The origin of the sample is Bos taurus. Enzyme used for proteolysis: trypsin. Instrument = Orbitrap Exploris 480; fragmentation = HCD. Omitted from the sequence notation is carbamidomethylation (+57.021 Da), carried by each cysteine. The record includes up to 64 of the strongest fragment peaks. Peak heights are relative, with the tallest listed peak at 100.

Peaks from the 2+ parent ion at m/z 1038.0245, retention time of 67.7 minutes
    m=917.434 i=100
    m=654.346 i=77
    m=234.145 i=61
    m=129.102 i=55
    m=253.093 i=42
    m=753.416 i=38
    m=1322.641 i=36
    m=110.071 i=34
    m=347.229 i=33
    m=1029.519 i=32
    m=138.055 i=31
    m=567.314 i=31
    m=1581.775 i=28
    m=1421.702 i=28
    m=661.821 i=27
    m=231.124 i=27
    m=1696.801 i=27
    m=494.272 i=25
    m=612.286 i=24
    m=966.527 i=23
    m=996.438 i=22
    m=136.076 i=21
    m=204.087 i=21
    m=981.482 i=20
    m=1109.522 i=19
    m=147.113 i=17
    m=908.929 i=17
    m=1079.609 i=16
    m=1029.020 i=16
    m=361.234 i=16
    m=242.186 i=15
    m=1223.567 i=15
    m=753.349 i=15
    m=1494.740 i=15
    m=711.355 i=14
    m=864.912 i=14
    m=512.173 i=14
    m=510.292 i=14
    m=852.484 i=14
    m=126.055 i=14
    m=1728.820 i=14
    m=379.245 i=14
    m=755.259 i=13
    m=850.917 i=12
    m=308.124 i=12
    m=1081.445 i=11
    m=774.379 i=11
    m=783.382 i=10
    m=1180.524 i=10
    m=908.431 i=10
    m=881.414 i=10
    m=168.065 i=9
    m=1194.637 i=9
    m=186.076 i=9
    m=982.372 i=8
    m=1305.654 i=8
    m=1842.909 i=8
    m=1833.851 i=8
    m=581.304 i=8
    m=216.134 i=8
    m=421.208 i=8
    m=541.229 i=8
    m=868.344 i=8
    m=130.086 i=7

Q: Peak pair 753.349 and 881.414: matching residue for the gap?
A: A difference of 128.065 is observed; it matches glutamine (Q), residue mass 128.059.

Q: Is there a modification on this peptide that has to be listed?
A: Negative.

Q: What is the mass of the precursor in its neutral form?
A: A neutral mass of 2074.034 Da follows from (m/z − 1.00728) × 2.

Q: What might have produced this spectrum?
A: IKHDSGDQDINVVSGYISK
Probability correct: 0.99

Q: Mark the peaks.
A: 110.07 is immonium H; 129.10 is y1-H2O; 130.09 is y1-NH3; 136.08 is immonium Y; 147.11 is y1; 216.13 is y2-H2O; 234.15 is y2; 242.19 is b2; 253.09 is internal HD; 308.12 is internal SGY; 347.23 is y3; 361.23 is b3-H2O; 379.25 is b3; 421.21 is internal SGYI; 494.27 is b4; 510.29 is y4; 567.31 is y5; 581.30 is b5; 612.29 is b11++; 654.35 is y6; 661.82 is b12++; 711.36 is b13++; 753.35 is b7; 753.42 is y7; 774.38 is b15-H2O++; 783.38 is b15++; 852.48 is y8; 864.91 is b16++; 881.41 is b8; 908.43 is y17-H2O++; 908.93 is y17-NH3++; 917.43 is y17++; 966.53 is y9; 981.48 is y18++; 996.44 is b9; 1029.02 is prec-H2O++; 1029.52 is prec-NH3++; 1079.61 is y10; 1109.52 is b10; 1194.64 is y11; 1223.57 is b11; 1322.64 is b12; 1421.70 is b13; 1494.74 is y14; 1581.78 is y15; 1696.80 is y16; 1728.82 is b16; 1833.85 is y17

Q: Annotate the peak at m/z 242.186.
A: You are looking at b2 at m/z 242.186, which corresponds to the first 2 residues (IK), charge 1+.

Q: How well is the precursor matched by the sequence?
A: Since the calculated m/z is 1038.0238, the error works out to +0.7 ppm.

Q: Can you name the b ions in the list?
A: b2, b3, b4, b5, b7, b8, b9, b10, b11, b12, b13, b15 and b16.